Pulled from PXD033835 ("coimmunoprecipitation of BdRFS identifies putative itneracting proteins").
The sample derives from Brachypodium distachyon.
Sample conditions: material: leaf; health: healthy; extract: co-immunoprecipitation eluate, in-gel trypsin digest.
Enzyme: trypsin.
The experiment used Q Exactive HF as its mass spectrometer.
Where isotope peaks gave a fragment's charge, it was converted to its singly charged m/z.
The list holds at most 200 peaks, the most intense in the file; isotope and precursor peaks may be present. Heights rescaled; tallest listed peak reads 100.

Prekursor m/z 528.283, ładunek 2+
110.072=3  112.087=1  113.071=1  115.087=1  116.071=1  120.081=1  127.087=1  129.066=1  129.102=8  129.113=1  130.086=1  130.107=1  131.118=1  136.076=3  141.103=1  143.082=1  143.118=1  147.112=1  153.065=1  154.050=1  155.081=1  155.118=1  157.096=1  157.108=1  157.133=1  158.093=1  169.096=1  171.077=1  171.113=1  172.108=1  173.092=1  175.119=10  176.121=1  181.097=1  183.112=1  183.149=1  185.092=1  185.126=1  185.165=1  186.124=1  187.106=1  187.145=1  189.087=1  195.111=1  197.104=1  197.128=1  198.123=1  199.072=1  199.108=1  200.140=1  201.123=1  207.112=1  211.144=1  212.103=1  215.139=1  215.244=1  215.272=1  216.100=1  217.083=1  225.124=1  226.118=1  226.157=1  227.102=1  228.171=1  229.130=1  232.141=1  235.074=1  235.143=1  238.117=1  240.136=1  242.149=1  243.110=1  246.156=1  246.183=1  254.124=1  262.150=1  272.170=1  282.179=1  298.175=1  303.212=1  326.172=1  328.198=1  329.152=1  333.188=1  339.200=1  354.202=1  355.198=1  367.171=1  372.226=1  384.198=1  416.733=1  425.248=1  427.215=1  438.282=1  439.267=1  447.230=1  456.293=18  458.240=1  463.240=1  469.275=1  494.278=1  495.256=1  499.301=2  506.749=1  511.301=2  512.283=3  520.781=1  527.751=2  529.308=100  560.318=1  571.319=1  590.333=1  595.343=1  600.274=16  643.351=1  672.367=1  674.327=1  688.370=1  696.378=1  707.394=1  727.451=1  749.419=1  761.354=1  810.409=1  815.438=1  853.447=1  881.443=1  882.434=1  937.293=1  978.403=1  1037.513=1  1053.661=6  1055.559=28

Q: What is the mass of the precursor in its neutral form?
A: 1054.551 Da, i.e. (m/z − 1.00728) × 2.

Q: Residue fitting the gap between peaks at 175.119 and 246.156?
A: The match is alanine (A): gap 71.037, residue mass 71.037.

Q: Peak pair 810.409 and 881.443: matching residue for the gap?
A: The residue matching the gap of 71.034 is alanine (A), residue mass 71.037.

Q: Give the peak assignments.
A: 112.087 -> Imm-R-17, 129.113 -> Imm-R, 157.108 -> y1-18, 158.093 -> y1-17, 175.119 -> y1, 176.121 -> y1 13C, 229.130 -> y2-17, 246.156 -> y2, 282.179 -> PLA internal, 326.172 -> DPL internal, 367.171 -> b3-17, 384.198 -> b3, 427.215 -> TDPL internal, 438.282 -> y4-18, 439.267 -> y4-17, 456.293 -> y4, 571.319 -> y5, 600.274 -> b5, 672.367 -> y6, 810.409 -> b7, 853.447 -> a8, 881.443 -> b8, 1055.559 -> parent

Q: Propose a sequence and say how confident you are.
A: (ac)-ANRTDPLAR (confidence 0.90)